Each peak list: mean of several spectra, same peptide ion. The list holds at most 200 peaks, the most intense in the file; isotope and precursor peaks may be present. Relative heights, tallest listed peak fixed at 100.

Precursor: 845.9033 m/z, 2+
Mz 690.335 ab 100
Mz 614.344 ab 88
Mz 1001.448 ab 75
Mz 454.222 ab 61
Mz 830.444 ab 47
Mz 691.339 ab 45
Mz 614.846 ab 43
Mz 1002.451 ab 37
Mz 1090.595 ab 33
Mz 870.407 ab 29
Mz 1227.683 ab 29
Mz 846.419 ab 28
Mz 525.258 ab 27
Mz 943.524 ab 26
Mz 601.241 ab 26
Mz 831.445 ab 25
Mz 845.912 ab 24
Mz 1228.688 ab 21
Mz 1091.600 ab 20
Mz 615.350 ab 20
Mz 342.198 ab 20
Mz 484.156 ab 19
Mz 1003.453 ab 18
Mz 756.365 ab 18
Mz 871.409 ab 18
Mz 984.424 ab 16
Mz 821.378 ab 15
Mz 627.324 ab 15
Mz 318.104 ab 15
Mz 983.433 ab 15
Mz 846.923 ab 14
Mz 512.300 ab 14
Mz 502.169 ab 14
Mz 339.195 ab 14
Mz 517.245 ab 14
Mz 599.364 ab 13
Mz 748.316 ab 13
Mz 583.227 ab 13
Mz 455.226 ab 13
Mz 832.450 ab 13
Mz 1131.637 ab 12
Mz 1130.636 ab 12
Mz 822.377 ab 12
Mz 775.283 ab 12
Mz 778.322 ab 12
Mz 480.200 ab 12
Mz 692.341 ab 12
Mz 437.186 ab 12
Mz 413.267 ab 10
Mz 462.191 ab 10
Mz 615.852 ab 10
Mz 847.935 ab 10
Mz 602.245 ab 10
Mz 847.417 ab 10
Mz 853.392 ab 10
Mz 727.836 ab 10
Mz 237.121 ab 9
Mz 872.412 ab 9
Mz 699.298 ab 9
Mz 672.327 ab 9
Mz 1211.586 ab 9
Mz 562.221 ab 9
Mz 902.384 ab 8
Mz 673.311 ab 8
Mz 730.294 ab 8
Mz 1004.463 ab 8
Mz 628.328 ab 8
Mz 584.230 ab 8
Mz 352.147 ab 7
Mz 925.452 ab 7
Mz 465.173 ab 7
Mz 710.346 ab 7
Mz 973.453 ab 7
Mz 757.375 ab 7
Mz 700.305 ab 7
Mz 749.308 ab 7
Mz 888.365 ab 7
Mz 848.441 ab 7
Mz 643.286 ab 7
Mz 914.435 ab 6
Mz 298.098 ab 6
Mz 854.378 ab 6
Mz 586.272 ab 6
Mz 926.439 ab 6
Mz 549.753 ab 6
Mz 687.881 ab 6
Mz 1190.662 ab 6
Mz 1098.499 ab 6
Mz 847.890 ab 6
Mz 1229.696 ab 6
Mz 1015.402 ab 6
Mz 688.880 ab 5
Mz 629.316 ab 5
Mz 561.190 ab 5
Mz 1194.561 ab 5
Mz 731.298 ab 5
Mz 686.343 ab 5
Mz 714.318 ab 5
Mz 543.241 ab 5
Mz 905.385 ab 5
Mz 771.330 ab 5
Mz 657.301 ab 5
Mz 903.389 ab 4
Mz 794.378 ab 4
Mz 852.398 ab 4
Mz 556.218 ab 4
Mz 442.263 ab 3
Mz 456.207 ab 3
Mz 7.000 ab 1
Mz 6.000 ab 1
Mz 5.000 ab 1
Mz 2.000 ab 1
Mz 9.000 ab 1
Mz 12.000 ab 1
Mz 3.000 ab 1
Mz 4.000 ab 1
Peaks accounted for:
- 237.12: y2
- 339.20: int(PLQ)
- 342.20: b3
- 352.15: y3
- 454.22: int(PLQD)
- 455.23: int(PLQD) M+1
- 462.19: y4-H2O
- 480.20: y4
- 512.30: b5
- 525.26: int(PLQDA)
- 627.32: b6
- 628.33: b6 M+1
- 672.33: y6-H2O
- 673.31: y6-NH3
- 690.34: y6
- 691.34: y6 M+1
- 692.34: y6 M+2
- 756.37: b7
- 757.38: b7 M+1
- 821.38: y7
- 822.38: y7 M+1
- 852.40: b8-H2O
- 853.39: b8-NH3
- 870.41: b8
- 871.41: b8 M+1
- 872.41: b8 M+2
- 973.45: a9
- 983.43: b9-H2O
- 984.42: b9-NH3
- 1001.45: b9
- 1002.45: b9 M+1
- 1003.45: b9 M+2
- 1004.46: b9 M+3
- 1098.50: b10
- 1194.56: b11-NH3
- 1211.59: b11
Candidates, best first:
1. LLDVADENMPLQDAF | 99%
Modified residues: none
Matched intensity: 43%
Bonds covered: 10 of 14
Order not fixed by the main ion series: L1-D3, V4-A5, A14-F15

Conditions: Sample species: Zea mays. Which fragmentation method? CID.